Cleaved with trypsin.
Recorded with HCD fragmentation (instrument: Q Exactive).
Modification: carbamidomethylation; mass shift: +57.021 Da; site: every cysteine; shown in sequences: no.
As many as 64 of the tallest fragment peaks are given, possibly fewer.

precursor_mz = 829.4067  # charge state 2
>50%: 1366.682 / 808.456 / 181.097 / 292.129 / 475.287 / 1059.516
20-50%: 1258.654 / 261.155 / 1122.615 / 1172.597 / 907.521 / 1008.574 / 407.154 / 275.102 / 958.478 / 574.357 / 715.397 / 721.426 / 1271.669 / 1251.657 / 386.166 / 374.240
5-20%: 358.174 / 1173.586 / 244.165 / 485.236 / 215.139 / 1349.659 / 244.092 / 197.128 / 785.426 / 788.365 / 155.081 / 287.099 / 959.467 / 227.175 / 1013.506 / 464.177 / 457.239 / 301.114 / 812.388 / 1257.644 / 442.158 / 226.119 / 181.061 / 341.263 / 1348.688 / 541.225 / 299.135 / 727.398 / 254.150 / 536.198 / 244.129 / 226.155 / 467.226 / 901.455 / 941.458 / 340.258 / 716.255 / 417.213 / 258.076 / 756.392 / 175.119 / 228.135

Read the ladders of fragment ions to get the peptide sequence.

Neutral mass 1656.799 Da (precursor m/z 829.4067, 2+).

In the y series, reading runs from the C-terminus and begins at water plus a proton (19.018):
y2 261.155: +242.137 = a gap that may be E + L/I, or K + N (this step gives no order)
y3 374.240: +113.085 = L/I
y4 475.287: +101.047 = T
y5 574.357: +99.070 = V
y6 721.426: +147.069 = F
y7 808.456: +87.030 = S
y8 907.521: +99.065 = V
y9 1008.574: +101.053 = T
y10 1122.615: +114.041 = N
y11 1251.657: +129.042 = E
y12 1366.682: +115.025 = D
Last y ion to MH+: 291.12 = a gap that may be Q + Y (this step gives no order)

From the N-terminus, the b series, with one proton (1.007) as its origin:
b2 292.129: +291.122 = a gap that may be Q + Y (this step gives no order)
b3 407.154: +115.025 = D
b4 536.198: +129.044 = E

Result: (291.122 Da)DENTVSFVTL(242.137 Da), incomplete where a mass is shown. I and L are not distinguished.

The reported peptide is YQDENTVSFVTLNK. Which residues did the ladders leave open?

YQ weighs 291.122, for the gap of 291.122.
NK weighs 242.138, for the gap of 242.137.
Peptide mass: 1656.800 Da (calculated).

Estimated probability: 0.99
Labelled peaks: 261.16: y2, 374.24: y3, 475.29: y4, 574.36: y5, 721.43: y6, 808.46: y7, 907.52: y8, 1008.57: y9, 1122.62: y10, 1251.66: y11, 1366.68: y12, 292.13: b2, 407.15: b3, 536.20: b4, 244.13: y2-NH3, 1348.69: y12-H2O, 1349.66: y12-NH3, 275.10: b2-NH3, 197.13: internal TL-H2O, 215.14: internal TL, 228.14: internal LN, 244.09: internal QD